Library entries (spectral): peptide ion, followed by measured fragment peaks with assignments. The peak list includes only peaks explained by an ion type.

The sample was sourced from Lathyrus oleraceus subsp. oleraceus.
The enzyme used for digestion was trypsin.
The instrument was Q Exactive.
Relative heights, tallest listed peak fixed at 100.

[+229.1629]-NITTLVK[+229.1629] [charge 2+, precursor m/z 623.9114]
[230.170] 100 "intact tag"
[316.217] 8 "a1"
[344.213] 38 "b1"
[376.275] 32 "y1"
[429.301] 15 "a2"
[457.297] 18 "b2"
[475.344] 15 "y2"
[558.344] 13 "b3"
[588.427] 8 "y3"
[641.377] 7 "b4-H2O"
[659.392] 18 "b4"
[689.476] 7 "y4"
[744.482] 3 "a5"
[754.467] 4 "b5-H2O"
[772.478] 10 "b5"
[790.523] 11 "y5"
[871.544] 9 "b6"
[903.611] 2 "y6"
[1246.814] 38 "prec"
ID confidence: near certain

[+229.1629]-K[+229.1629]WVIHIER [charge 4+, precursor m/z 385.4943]
[110.072] 51 "immonium H"
[112.087] 2 "immonium R-NH3"
[158.092] 4 "y1-NH3"
[175.119] 28 "y1"
[215.139] 2 "internal IE-CO"
[223.155] 12 "internal IH-CO"
[230.170] 20 "intact tag"
[243.134] 3 "internal IE"
[251.150] 13 "internal IH"
[287.135] 6 "y2-NH3"
[304.161] 14 "y2"
[400.218] 2 "y3-NH3"
[417.245] 28 "y3"
[537.278] 4 "y4-NH3"
[554.304] 32 "y4"
[559.431] 29 "a1"
[587.428] 49 "b1"
[667.388] 6 "y5"
[745.512] 100 "a2"
[766.460] 2 "y6"
[773.505] 78 "b2"
[844.580] 66 "a3"
[872.575] 50 "b3"
[985.660] 5 "b4"
ID confidence: near certain

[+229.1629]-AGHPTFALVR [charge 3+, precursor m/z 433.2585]
[110.072] 56 "immonium H"
[112.087] 8 "immonium R-NH3"
[120.081] 17 "immonium F"
[157.134] 4 "internal AL-CO"
[158.092] 20 "y1-NH3"
[171.113] 18 "internal PT-CO"
[175.119] 51 "y1"
[181.097] 9 "internal PT-H2O"
[185.129] 8 "internal AL"
[185.165] 8 "internal LV-CO"
[191.118] 5 "internal FA-CO"
[199.108] 8 "internal PT"
[213.160] 4 "internal LV"
[219.113] 14 "internal FA"
[221.128] 9 "internal TF-CO"
[230.170] 53 "intact tag"
[231.113] 5 "internal TF-H2O"
[249.124] 13 "internal TF"
[257.161] 16 "y2-NH3"
[273.212] 23 "a1"
[274.188] 5 "y2"
[301.207] 53 "b1"
[320.160] 17 "internal TFA"
[330.234] 17 "a2"
[332.197] 7 "internal FAL"
[358.229] 89 "b2"
[370.245] 7 "y3-NH3"
[387.272] 8 "y3"
[417.213] 6 "internal PTFA"
[458.309] 21 "y4"
[467.293] 100 "a3"
[495.288] 43 "b3"
[605.377] 34 "y5"
[706.425] 33 "y6"
[803.478] 8 "y7"
ID confidence: near certain

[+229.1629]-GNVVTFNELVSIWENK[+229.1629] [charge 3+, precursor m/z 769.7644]
[120.081] 40 "immonium F"
[159.092] 25 "immonium W"
[216.098] 3 "internal NE-CO"
[221.128] 10 "internal TF-CO"
[226.082] 13 "internal NE-H2O"
[230.170] 59 "intact tag"
[244.093] 20 "internal NE"
[249.123] 8 "internal TF"
[262.118] 15 "internal FN"
[287.191] 4 "b1"
[316.129] 3 "internal WE"
[363.165] 9 "internal TFN"
[373.239] 4 "a2"
[376.275] 25 "y1"
[391.161] 7 "internal FNE"
[401.233] 21 "b2"
[472.308] 26 "a3"
[473.292] 5 "y2-NH3"
[490.318] 48 "y2"
[492.209] 6 "internal TFNE"
[500.303] 63 "b3"
[571.376] 10 "a4"
[599.371] 92 "b4"
[601.346] 6 "y3-H2O"
[602.338] 3 "y3-NH3"
[619.360] 41 "y3"
[672.424] 6 "a5"
[682.408] 51 "b5-H2O"
[700.419] 89 "b5"
[788.412] 6 "y4-NH3"
[805.440] 56 "y4"
[819.492] 9 "a6"
[829.476] 26 "b6-H2O"
[847.486] 33 "b6"
[918.522] 7 "y5"
[933.537] 4 "a7"
[961.529] 34 "b7"
[1005.555] 17 "y6"
[1062.578] 12 "a8"
[1073.551] 6 "b8-NH3"
[1090.572] 100 "b8"
[1104.620] 6 "y7"
[1203.659] 8 "b9"
[1371.743] 4 "b11-H2O"
ID confidence: near certain

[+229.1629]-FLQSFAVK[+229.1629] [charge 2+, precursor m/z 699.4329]
[120.081] 10 "immonium F"
[230.170] 100 "intact tag"
[306.145] 3 "internal SFA"
[349.243] 19 "a1"
[376.276] 33 "y1"
[377.238] 30 "b1"
[462.327] 7 "a2"
[475.344] 10 "y2"
[490.323] 16 "b2"
[546.381] 12 "y3"
[590.387] 4 "a3"
[618.381] 17 "b3"
[693.451] 9 "y4"
[705.413] 9 "b4"
[780.481] 8 "y5"
[824.485] 3 "a5"
[852.480] 11 "b5"
[891.518] 2 "y6-NH3"
[908.538] 5 "y6"
[923.516] 12 "b6"
[1021.628] 3 "y7"
[1022.584] 3 "b7"
[1397.855] 34 "prec"
ID confidence: near certain

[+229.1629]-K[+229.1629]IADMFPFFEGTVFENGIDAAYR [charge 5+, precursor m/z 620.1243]
[120.081] 59 "immonium F"
[136.076] 8 "immonium Y"
[158.092] 3 "y1-NH3"
[159.076] 3 "internal GT"
[175.119] 9 "y1"
[187.071] 3 "internal AD"
[217.134] 7 "internal FP-CO"
[230.170] 13 "intact tag"
[245.128] 4 "internal FP"
[249.123] 5 "internal FE-CO"
[258.108] 3 "internal DAA"
[277.118] 9 "internal FE"
[321.156] 5 "y2-NH3"
[338.182] 2 "y2"
[392.196] 4 "y3-NH3"
[409.220] 5 "y3"
[448.183] 3 "internal FENG"
[480.256] 21 "y4"
[595.284] 28 "y5"
[765.388] 5 "y7"
[879.426] 3 "y8"
[886.579] 100 "b4"
[1017.619] 58 "b5"
[1136.690] 35 "a6"
[1155.539] 3 "y10"
[1164.690] 98 "b6"
[1261.733] 17 "b7"
[1408.805] 28 "b8"
ID confidence: near certain